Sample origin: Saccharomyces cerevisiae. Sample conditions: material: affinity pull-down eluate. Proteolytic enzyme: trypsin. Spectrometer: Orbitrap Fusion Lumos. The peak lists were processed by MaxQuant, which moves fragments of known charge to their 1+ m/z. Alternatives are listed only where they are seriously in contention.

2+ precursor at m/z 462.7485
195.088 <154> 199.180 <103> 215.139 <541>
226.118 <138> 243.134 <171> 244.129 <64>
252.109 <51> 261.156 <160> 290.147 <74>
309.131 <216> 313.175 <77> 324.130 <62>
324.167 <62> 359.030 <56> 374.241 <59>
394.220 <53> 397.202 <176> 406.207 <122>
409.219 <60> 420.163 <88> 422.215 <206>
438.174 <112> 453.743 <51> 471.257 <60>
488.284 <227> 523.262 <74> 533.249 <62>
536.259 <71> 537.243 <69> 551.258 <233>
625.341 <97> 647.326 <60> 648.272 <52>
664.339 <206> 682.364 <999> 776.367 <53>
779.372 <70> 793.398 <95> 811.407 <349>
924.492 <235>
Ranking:
* LEGHNINK, 0.99
Mods: none; Chemical formula: C39H65N13O13; Explained intensity: 83%; Bonds covered: 6 of 7; Source protein: Methionine--tRNA ligase, cytoplasmic (MES1, P00958); Position in protein: 719-726; Protein's organism: Saccharomyces cerevisiae; Precursor neutral mass: 923.482 Da; Peptide ends: one end was not made by the enzyme; Order not shown by the fragments: N7-K8
What each peak is:
m/z 195.088: GH internal
m/z 215.139: a2
m/z 243.134: b2
m/z 244.129: y2-NH3
m/z 252.109: HN internal
m/z 261.156: y2
m/z 309.131: GHN internal
m/z 313.175: y5 2+
m/z 324.130: EGH internal
m/z 374.241: y3
m/z 397.202: y7-H2O 2+
m/z 406.207: y7 2+
m/z 422.215: GHNI internal
m/z 438.174: EGHN internal
m/z 453.743: prec-H2O 2+
m/z 471.257: y4-NH3
m/z 488.284: y4
m/z 523.262: a5
m/z 533.249: b5-H2O
m/z 551.258: b5
m/z 625.341: y5
m/z 664.339: b6
m/z 682.364: y6
m/z 793.398: y7-H2O
m/z 811.407: y7
m/z 924.492: prec